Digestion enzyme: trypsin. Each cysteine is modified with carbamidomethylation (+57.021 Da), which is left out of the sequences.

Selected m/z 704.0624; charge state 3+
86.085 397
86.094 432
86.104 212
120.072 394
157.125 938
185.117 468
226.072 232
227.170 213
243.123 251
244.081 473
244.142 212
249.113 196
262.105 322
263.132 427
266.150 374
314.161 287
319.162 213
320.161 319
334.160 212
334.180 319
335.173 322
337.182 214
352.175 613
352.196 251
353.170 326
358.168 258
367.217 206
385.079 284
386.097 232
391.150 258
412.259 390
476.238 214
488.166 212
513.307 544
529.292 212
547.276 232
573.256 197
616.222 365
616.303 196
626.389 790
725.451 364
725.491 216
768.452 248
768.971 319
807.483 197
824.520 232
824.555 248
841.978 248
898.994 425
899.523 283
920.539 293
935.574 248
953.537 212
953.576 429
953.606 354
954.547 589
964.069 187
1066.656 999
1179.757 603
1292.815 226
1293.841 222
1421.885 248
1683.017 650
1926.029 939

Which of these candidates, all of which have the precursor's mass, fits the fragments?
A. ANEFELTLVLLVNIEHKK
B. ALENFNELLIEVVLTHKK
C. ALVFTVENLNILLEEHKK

ALENFNELLIEVVLTHKK, choice B. The matched b and y ions number 1 for A, 11 for B and 1 for C.

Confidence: high
Ions assigned:
m/z 412.259: y(3)
m/z 513.307: y(4)
m/z 626.389: y(5)
m/z 725.451: y(6)
m/z 824.520: y(7)
m/z 953.576: y(8)
m/z 1066.656: y(9)
m/z 1179.757: y(10)
m/z 1292.815: y(11)
m/z 1421.885: y(12)
m/z 768.452: y(13) 2+
m/z 1683.017: y(14)
m/z 841.978: y(14) 2+
m/z 898.994: y(15) 2+
m/z 1926.029: y(16)
m/z 807.483: y(7)-NH3
m/z 935.574: y(8)-H2O
m/z 954.547: y(16)-H2O 2+
m/z 352.196: LTH internal
m/z 86.094: imm(L/I)